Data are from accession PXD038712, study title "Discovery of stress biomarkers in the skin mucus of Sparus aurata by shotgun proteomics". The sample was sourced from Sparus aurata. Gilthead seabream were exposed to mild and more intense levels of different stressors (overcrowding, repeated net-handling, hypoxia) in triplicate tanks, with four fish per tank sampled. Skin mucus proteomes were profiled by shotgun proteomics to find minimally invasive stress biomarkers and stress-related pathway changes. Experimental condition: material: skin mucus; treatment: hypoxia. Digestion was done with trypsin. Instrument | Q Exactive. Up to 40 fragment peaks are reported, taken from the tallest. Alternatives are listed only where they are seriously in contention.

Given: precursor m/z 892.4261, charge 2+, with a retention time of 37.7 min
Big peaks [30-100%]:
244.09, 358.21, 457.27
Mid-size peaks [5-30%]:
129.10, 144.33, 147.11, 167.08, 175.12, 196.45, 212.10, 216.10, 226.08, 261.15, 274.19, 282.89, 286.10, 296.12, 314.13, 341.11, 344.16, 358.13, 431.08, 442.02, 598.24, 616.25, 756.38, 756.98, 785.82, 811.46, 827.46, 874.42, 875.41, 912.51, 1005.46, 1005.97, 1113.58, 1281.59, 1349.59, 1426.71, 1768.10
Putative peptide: DQNPSESNTPSAVVPNK
How sure: very strong
Precursor error: -0.4 ppm
Matched intensity: 60%
Organism: Sparus aurata
Measured neutral mass: 1782.838 Da
Order not fixed by the main ion series: D1-Q2, P4-E6, S7-N8, P10-V13
Identified fragments:
358.21 y3
457.27 y4
244.09 b2
811.46 y8
129.10 y1-H2O
212.10 internal NP
1426.71 y14
1113.58 y11
358.13 b3
147.11 y1
261.15 y2
912.51 y9
216.10 a2
226.08 b2-H2O
616.25 internal PSESNT
314.13 internal PSE
341.11 b3-NH3
296.12 internal PSE-H2O